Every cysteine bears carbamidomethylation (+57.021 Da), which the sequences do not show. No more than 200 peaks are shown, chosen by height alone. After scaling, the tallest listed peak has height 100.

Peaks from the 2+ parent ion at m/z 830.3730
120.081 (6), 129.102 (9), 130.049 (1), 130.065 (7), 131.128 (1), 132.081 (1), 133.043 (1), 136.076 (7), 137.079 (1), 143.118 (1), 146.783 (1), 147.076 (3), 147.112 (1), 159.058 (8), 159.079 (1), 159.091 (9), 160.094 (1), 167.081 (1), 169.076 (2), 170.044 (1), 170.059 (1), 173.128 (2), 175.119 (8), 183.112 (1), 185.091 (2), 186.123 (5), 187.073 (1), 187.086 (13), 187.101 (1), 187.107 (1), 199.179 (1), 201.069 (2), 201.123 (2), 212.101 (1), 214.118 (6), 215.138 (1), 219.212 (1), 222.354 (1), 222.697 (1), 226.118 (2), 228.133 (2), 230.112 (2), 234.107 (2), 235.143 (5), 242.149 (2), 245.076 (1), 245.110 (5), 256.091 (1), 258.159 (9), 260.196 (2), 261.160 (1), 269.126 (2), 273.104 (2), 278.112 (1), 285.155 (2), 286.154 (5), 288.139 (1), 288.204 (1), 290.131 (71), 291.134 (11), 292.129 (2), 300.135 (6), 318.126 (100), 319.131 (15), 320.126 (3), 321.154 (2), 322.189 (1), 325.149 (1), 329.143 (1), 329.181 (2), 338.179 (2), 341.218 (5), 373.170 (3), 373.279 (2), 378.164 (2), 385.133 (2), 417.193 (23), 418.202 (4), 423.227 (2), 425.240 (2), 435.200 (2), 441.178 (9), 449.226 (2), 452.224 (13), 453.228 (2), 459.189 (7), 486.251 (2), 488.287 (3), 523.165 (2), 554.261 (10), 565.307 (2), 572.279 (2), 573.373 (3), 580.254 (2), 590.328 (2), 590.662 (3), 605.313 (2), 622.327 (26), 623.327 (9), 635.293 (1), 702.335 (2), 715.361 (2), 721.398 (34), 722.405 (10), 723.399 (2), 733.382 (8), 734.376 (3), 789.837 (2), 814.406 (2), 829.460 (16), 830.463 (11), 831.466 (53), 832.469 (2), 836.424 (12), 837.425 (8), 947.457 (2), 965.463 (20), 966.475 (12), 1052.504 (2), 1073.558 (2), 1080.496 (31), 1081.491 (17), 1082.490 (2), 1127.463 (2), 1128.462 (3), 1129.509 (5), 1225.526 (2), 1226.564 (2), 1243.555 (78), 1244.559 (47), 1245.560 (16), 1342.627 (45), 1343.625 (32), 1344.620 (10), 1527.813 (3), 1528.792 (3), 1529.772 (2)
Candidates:
* MWVYDEDVGINYR, probability 99%
Modifications: none
Chemical formula: C75H106N18O23S
Mass error: -5.1 ppm
Matched intensity: 67%
From protein: DNA topoisomerase 2-alpha (TOP2A, P11388)
Protein's organism: Homo sapiens
Precursor neutral mass: 1658.731 Da
What each peak is: 136.076 -> imm Y, 137.079 -> imm Y+i, 159.091 -> imm W, 160.094 -> imm W+i, 175.119 -> y1, 228.133 -> int(IN), 245.076 -> int(DE), 258.159 -> int(WV-28), 278.112 -> int(NY), 285.155 -> int(GIN), 286.154 -> int(WV), 290.131 -> a2, 291.134 -> a2+i, 318.126 -> b2, 319.131 -> b2+i, 321.154 -> y2-17, 338.179 -> y2, 378.164 -> int(VYD), 417.193 -> b3, 435.200 -> y3-17, 452.224 -> y3, 453.228 -> y3+i, 523.165 -> int(YDED), 565.307 -> y4, 580.254 -> b4, 622.327 -> y5, 623.327 -> y5+i, 721.398 -> y6, 722.405 -> y6+i, 836.424 -> y7, 837.425 -> y7+i, 947.457 -> y8-18, 965.463 -> y8, 1080.496 -> y9, 1081.491 -> y9+i, 1082.490 -> y9+2i, 1243.555 -> y10, 1244.559 -> y10+i, 1245.560 -> y10+2i, 1342.627 -> y11, 1343.625 -> y11+i, 1344.620 -> y11+2i

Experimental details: Sample: Homo sapiens. The sample: strain: K562; treatment: none (nuclear proteome); extract: nuclear extract, FASP digest; method: label-free, UPS2 spike-in. Precursors were fragmented using HCD.